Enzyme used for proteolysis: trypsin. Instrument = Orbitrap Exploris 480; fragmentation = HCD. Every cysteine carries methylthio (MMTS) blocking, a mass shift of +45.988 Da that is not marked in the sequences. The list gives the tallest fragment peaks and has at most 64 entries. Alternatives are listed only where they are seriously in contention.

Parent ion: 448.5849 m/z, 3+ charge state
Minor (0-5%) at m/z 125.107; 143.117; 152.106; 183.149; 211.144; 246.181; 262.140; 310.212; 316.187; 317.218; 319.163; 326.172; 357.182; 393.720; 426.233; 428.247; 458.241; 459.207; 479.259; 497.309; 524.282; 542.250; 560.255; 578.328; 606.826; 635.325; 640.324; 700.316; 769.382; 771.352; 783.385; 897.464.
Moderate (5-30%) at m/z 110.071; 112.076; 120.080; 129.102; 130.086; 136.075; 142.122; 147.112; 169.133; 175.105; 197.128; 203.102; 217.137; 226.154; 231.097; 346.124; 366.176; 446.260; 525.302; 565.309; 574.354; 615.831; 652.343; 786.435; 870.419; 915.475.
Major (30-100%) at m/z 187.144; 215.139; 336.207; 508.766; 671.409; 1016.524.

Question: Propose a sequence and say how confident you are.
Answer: ITITEDPKEAVK, firm

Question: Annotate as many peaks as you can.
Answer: y1-H2O (129.102), y1-NH3 (130.086), y1 (147.112), a2 (187.144), b2-H2O (197.128), TE-CO internal (203.102), b2 (215.139), PK internal (226.154), TE internal (231.097), y2 (246.181), b3-H2O (310.212), TIT internal (316.187), y3 (317.218), y6++ (336.207), TED internal (346.124), y7++ (393.720), PKEA internal (426.233), y4-H2O (428.247), y4 (446.260), y8++ (458.241), ITED internal (459.207), y9++ (508.766), PKEAV internal (525.302), y10++ (565.309), y5 (574.354), y11-H2O++ (606.826), y11++ (615.831), y6 (671.409), y7 (786.435), y8-H2O (897.464), y8 (915.475), y9 (1016.524)